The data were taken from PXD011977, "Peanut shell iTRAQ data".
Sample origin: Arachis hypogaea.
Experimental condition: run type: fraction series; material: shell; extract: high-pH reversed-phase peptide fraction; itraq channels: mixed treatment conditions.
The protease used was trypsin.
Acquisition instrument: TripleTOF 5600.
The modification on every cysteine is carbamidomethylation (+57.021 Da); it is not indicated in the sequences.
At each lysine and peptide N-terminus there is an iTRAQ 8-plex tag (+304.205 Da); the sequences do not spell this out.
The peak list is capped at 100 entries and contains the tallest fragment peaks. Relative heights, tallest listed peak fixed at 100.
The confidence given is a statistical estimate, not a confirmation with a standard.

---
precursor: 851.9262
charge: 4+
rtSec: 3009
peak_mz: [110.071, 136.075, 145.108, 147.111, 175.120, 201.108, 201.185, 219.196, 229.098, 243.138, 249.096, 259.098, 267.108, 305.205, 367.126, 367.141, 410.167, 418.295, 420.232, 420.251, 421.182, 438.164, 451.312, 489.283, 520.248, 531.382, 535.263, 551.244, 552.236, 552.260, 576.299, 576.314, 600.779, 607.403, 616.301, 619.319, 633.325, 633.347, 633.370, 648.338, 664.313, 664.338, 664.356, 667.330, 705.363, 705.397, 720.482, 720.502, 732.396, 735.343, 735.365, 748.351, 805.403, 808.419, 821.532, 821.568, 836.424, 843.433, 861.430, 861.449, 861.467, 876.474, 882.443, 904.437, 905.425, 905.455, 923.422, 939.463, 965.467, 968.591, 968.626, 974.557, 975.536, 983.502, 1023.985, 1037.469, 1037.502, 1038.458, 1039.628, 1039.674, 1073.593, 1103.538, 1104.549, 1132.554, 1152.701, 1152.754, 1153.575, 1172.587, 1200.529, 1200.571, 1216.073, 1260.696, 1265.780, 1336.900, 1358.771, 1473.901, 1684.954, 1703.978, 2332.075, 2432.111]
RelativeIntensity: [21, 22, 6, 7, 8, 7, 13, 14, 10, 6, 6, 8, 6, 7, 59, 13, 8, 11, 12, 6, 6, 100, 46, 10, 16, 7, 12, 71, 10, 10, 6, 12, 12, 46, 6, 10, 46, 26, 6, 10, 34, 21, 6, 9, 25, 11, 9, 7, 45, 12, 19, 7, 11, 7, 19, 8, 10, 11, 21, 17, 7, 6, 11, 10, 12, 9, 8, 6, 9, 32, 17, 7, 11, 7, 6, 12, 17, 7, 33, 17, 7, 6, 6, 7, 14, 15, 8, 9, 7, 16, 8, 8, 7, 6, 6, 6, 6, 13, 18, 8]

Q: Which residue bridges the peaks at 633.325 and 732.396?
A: It works out to 99.071, which fits valine (V) (residue mass 99.068).

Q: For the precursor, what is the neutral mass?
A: By the relation M = (m/z − 1.00728) × 4, M is 3403.676 Da.

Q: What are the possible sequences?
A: N(deam)DLGMSNYPMVPGHEVVGEVLEVGSNVTR
ID confidence: secure

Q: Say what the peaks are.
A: y1 +R (175.120); y4 +NVT (489.283); y5 +S (576.314); y6 +G (633.325); y7 +V (732.396); y8 +E (861.449); y10 +VL (1073.593); b1 +N(deam) (420.232); b2 +D (535.263); b3 +L (648.338); b4 +G (705.363); b5 +M (836.424); b7 +SN (1037.502); b8 +Y (1200.571); b16(2+) (1023.985); b19 +VGE (2332.075); b20(2+) +V (1216.073); y6-NH3 (616.301); y8-H2O (843.433); y17-NH3(2+) (882.443); b6-H2O (905.425); a5 (808.419); internal-PGHE (421.182); internal-PGHEV (520.248); internal-PGHEVV (619.319); imm(H) (110.071); imm(Y) (136.075)

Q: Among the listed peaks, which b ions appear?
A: b1, b2, b3, b4, b5, b7, b8, b16, b19 and b20.

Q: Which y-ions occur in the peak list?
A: y1, y4, y5, y6, y7, y8 and y10.

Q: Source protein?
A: Putative cinnamyl alcohol dehydrogenase (Ahy_B09g099967, A0A444XVB0), residues 56 to 84 (not unique: other genes encoding it, 1).